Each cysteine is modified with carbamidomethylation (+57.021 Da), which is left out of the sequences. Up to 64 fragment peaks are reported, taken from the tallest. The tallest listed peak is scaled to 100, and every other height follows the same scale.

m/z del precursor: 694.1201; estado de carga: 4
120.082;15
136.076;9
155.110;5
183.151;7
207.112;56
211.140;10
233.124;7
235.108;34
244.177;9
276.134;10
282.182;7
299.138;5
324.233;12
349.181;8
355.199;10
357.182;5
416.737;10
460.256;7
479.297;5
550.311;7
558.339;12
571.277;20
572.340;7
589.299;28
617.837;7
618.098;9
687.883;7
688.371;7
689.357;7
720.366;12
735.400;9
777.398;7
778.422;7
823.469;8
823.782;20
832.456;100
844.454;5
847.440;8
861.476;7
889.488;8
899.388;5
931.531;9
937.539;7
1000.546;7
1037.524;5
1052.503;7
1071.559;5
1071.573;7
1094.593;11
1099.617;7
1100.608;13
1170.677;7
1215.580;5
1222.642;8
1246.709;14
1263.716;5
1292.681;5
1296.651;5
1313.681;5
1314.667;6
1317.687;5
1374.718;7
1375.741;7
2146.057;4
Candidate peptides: {"SFAPILPHLAEEVFQYVPYAKEPK": "90%"}
Mods: none
Elemental formula: C134H197N29O35
Monoisotopic mass: 2772.4527 Da
Mass error: -0.5 ppm
Share of listed intensity explained: 49%
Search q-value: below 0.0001
From protein: Isoleucine--tRNA ligase, mitochondrial (IARS2, A0A0B8RZH4)
Organism: Sus scrofa
Interpreted peaks: 120.082 (imm F), 136.076 (imm Y), 207.112 (a(2)+), 235.108 (b(2)+), 282.182 (int. API), 355.199 (y(3)-H2O+), 416.737 (y(7)++), 460.256 (int. PYAK), 558.339 (int. PILPH), 572.340 (y(5)+), 589.299 (int. PYAKE), 617.837 (y(21)++++), 735.400 (y(6)+), 832.456 (y(7)+), 931.531 (y(8)+), 1094.593 (y(9)+), 1222.642 (y(10)+)

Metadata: The biological source of the sample is Sus scrofa domesticus. Experimental condition: material: spermatozoa. Enzymatic digestion was performed using trypsin. MS/MS acquired on TripleTOF 5600.